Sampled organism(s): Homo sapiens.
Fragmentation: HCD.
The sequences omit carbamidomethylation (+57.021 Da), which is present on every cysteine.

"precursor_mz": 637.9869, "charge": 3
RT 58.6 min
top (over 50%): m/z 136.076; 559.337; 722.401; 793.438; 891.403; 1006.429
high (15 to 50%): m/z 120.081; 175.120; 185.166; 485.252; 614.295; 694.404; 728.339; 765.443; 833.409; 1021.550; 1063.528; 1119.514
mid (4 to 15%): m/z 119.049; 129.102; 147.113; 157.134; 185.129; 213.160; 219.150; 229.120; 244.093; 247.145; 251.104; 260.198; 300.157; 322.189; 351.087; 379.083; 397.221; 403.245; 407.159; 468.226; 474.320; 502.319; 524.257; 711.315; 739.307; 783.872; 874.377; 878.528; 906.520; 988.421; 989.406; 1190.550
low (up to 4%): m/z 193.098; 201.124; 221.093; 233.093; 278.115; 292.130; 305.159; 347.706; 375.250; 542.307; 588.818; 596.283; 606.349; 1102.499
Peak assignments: immonium F 120.081 | a1 129.102 | immonium Y 136.076 | internal AL-CO 157.134 | y1 175.120 | internal AL 185.129 | internal GY-CO 193.098 | internal LD-CO 201.124 | internal FV-CO 219.150 | internal GY 221.093 | internal LD 229.120 | internal NE 244.093 | internal FV 247.145 | internal YN 278.115 | internal GYA 292.130 | internal ALD 300.157 | y2-NH3 305.159 | y2 322.189 | internal YNE 407.159 | y3-NH3 468.226 | y3 485.252 | y4-H2O 596.283 | y4 614.295 | y5-NH3 711.315 | y5 728.339 | y6-NH3 874.377 | y6 891.403 | b8 906.520 | y7-H2O 988.421 | y7-NH3 989.406 | y7 1006.429 | y8 1119.514 | y9 1190.550
Shortlist:
1. [Carbamyl]-LFVVGYALDYNEYFR - 90%
Elemental formula: C92H126N20O25
Matched intensity: 48%
Measured neutral mass: 1910.939 Da